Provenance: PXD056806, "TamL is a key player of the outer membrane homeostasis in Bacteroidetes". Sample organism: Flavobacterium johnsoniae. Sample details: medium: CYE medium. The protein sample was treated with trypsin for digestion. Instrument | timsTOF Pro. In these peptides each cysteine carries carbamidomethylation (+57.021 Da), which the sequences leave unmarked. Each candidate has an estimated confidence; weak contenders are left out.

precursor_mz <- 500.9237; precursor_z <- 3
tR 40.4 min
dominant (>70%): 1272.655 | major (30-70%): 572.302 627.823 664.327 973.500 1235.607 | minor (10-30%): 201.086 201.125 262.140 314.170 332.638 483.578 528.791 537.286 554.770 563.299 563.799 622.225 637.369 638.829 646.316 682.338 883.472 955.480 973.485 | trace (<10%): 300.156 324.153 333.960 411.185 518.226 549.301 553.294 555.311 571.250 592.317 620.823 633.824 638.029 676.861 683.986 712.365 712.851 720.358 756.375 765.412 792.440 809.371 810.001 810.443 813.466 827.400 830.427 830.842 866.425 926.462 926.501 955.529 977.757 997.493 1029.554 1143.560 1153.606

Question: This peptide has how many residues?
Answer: Residue count: 12.

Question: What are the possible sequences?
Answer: DLEAVYKEYKDK
How sure: very high, 99%

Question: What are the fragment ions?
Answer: 201.086: int EA, 201.125: a2, 262.140: y2, 300.156: int EAV, 314.170: int LEA, 411.185: b4-H2O, 549.301: int KEYK, 553.294: y4, 563.299: y9-H2O^2+, 563.799: y9-NH3^2+, 572.302: y9^2+, 627.823: y10-H2O^2+, 664.327: y5-H2O, 682.338: y5, 792.440: y6-H2O, 810.443: y6, 955.480: y7-H2O, 973.500: y7, 1272.655: y10

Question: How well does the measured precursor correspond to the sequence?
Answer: A theoretical m/z of 500.9242 puts the error at -1.0 ppm.

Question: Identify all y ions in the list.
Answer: y2, y4, y5, y6, y7, y9 and y10.